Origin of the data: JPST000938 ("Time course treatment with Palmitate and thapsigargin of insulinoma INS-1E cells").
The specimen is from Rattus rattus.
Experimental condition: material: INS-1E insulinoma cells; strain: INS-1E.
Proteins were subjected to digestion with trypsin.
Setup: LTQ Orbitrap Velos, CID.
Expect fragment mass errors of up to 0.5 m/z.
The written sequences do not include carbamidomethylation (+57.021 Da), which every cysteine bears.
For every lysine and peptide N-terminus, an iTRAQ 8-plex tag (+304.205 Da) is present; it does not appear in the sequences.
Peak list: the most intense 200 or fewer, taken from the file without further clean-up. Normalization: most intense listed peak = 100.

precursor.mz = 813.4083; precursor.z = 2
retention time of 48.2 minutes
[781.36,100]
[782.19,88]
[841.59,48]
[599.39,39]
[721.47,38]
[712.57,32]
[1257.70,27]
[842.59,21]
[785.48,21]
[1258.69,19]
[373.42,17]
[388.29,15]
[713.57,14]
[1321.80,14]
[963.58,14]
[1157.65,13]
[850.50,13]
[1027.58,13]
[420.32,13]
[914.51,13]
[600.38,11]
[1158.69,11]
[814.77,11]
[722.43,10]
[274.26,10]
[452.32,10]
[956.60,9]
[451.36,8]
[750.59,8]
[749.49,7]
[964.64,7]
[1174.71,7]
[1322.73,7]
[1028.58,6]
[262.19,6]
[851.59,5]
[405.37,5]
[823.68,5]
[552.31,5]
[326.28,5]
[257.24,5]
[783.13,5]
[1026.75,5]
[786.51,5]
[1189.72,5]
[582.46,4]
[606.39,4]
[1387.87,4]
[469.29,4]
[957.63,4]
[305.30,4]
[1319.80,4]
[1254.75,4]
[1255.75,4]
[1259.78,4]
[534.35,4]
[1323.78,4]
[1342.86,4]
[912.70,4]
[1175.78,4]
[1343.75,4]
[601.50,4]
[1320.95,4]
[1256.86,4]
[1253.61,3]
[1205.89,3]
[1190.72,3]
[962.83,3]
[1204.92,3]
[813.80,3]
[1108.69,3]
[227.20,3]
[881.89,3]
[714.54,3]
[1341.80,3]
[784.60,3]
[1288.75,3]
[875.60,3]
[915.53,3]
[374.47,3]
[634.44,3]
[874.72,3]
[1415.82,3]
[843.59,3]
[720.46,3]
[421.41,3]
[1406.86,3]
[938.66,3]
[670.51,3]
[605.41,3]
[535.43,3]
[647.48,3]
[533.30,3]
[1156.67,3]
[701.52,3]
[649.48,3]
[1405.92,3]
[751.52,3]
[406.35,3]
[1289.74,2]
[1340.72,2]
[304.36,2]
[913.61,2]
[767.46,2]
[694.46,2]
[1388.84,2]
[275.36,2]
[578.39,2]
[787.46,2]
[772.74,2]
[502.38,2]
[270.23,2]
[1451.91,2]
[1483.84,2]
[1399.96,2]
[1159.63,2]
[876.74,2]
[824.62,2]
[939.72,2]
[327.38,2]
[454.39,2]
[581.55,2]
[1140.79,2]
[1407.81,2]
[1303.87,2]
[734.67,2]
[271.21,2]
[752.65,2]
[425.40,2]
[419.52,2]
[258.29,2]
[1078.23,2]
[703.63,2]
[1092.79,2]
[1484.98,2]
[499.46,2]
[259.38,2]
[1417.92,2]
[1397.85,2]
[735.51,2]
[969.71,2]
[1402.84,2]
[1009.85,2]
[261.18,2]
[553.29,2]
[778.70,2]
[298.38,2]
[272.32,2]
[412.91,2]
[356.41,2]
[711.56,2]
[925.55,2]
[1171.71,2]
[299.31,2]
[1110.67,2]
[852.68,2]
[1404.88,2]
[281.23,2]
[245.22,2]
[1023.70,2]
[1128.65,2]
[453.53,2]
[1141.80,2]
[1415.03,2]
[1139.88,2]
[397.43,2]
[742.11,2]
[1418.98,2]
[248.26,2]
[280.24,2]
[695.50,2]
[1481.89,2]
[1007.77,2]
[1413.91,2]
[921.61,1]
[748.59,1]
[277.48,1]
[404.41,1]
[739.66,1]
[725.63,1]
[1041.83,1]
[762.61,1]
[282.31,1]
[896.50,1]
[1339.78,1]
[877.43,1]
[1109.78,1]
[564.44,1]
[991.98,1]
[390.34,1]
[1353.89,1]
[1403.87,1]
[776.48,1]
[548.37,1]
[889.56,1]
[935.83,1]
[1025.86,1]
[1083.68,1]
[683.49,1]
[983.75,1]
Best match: M[Oxidation]W[Dioxidation]DELPEVVR
Probability correct: 0.90
Modifications: oxidation on M1 and dioxidation on W2 | Elemental formula: C64[13C]7H112N17[15N]O23S | Calculated mass: 1624.8074 Da | Mass error: -3.3 ppm | Intensity explained: 31% | Cleavages seen: 9 of 9 | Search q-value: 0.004 | Protein: D-beta-hydroxybutyrate dehydrogenase, mitochondrial (Bdh1, P29147) | Measured neutral mass: 1624.802 Da | Residues whose order the peaks leave open: none
Explained peaks: y2-NH3+ = 257.24, y2+ = 274.26, y3+ = 373.42, y3+ isotope = 374.47, b1+ = 452.32, y4+ = 502.38, y5-NH3+ = 582.46, y5+ = 599.39, y5+ isotope = 600.38, b2+ = 670.51, y6+ = 712.57, y6+ isotope = 713.57, b3-H2O+ = 767.46, b3+ = 785.48, b3+ isotope = 786.51, y7+ = 841.59, y7+ isotope = 842.59, b4+ = 914.51, b4+ isotope = 915.53, y8-H2O+ = 938.66, y8-H2O+ isotope = 939.72, y8+ = 956.60, y8+ isotope = 957.63, b5+ = 1027.58, b5+ isotope = 1028.58, y9-H2O+ = 1156.67, y9-NH3+ = 1157.65, y9-NH3+ isotope = 1158.69, y9+ = 1174.71, y9+ isotope = 1175.78, b7+ = 1253.61, b9+ = 1451.91